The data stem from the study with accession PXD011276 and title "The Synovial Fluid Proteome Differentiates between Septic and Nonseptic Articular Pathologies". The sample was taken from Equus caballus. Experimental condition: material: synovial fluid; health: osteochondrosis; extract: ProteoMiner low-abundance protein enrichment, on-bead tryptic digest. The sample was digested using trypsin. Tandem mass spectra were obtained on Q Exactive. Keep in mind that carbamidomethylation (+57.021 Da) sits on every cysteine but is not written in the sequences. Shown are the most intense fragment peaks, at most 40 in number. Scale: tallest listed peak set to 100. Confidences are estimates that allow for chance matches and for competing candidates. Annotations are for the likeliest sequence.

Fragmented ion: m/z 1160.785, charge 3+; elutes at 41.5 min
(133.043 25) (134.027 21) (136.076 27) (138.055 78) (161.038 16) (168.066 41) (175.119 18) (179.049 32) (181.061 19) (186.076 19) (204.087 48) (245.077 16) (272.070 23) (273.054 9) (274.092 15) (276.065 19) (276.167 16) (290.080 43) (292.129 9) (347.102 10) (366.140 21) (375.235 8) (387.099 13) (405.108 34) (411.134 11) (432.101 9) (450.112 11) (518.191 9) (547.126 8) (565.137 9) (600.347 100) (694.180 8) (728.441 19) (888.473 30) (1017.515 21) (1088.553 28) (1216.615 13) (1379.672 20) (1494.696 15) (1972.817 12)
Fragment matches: 175.119 = y1 | 276.167 = y2 | 375.235 = y3 | 600.347 = y5 | 728.441 = y6 | 888.473 = y7 | 1017.515 = y8 | 1088.553 = y9 | 1216.615 = y10 | 1379.672 = y11 | 1494.696 = y12 | 1972.817 = y16 | 290.080 = b2 | 450.112 = b3 | 565.137 = b4 | 694.180 = b5 | 272.070 = b2-H2O | 273.054 = b2-NH3 | 432.101 = b3-H2O | 547.126 = b4-H2O | 133.043 = a1 | 245.077 = internal DE | 276.065 = internal CD | 292.129 = internal YQ | 347.102 = internal CAD | 405.108 = internal Q(+0.98)CD | 411.134 = internal CSY | 518.191 = internal CDEL | 136.076 = imm. Y
Interpretation: CQ(+0.98)CDELCSYYQSCCADYQAECKPQVTR
Estimated confidence: very high
Modified residues: deamidation on Q2; Intensity explained: 64%; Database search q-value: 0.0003; Precursor neutral mass: 3479.333 Da; Order taken from the database: C1-Q2, L6-Q11, S12-A15, P23-Q24